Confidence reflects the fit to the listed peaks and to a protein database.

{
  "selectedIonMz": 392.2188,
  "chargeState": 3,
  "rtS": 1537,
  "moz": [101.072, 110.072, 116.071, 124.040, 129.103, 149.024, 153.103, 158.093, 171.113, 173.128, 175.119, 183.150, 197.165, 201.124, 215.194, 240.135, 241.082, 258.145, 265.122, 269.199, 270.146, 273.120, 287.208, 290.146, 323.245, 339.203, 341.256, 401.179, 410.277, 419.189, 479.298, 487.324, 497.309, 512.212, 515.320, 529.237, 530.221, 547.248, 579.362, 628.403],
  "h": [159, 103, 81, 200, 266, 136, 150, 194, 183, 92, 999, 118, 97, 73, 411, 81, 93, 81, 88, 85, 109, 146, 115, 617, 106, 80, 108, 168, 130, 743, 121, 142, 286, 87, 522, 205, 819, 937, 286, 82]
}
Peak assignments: 101.072 [immonium Q]; 158.093 [y1-17]; 173.128 [internal-IS-28]; 175.119 [y1]; 201.124 [internal-IS]; 265.122 [y4-18(2+)]; 273.120 [y2-17]; 290.146 [y2]; 323.245 [b3-18]; 341.256 [b3]; 401.179 [y3-18]; 410.277 [b4-18]; 419.189 [y3]; 487.324 [a5]; 497.309 [b5-18]; 515.320 [b5]; 529.237 [y4-18]; 530.221 [y4-17]; 547.248 [y4]; 628.403 [b6]
Best hit: KVISSLQEDR
Chance of being right: 99%
Modifications: none
Molecular formula: C49H87N15O18
Share of listed intensity explained: 70%
Bond coverage: 6 of 9
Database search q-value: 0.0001

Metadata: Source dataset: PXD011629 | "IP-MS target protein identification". Recorded for this sample: material: SDS-PAGE gel band of immunoprecipitate; treatment: immunoprecipitation with monoclonal antibody; extract: antibody pull-down, in-gel digest. The proteins had been digested by trypsin. Fragmentation type: HCD.